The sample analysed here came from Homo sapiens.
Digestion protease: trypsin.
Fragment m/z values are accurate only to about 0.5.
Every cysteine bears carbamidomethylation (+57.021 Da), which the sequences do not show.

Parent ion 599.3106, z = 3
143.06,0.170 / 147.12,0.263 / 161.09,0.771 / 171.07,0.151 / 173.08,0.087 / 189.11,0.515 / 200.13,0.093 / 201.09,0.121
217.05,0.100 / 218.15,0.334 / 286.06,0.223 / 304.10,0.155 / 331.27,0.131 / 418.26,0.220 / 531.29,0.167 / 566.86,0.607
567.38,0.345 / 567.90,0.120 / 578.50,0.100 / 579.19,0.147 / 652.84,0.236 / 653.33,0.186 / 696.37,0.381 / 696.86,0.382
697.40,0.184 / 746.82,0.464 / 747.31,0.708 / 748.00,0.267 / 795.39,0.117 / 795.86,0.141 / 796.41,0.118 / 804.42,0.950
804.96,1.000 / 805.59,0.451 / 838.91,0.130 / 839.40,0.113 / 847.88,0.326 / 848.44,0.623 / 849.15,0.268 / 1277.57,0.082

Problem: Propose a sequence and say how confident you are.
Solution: TSDTSGDFRNALLSLAK
Confidence: 0.99

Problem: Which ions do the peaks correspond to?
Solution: 147.12 is y1 | 161.09 is a2 | 171.07 is b2-H2O | 189.11 is b2 | 200.13 is y2-H2O | 201.09 is y2-NH3 | 218.15 is y2 | 286.06 is b3-H2O | 304.10 is b3 | 331.27 is y3 | 418.26 is y4 | 531.29 is y5 | 566.86 is y10^2+ | 652.84 is y12^2+ | 696.86 is y13^2+ | 747.31 is y14^2+ | 795.39 is y15-H2O^2+ | 804.42 is y15^2+ | 838.91 is y16-H2O^2+ | 847.88 is y16^2+

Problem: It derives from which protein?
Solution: Annexin A1 (ANXA1, P04083), residues 169 to 185.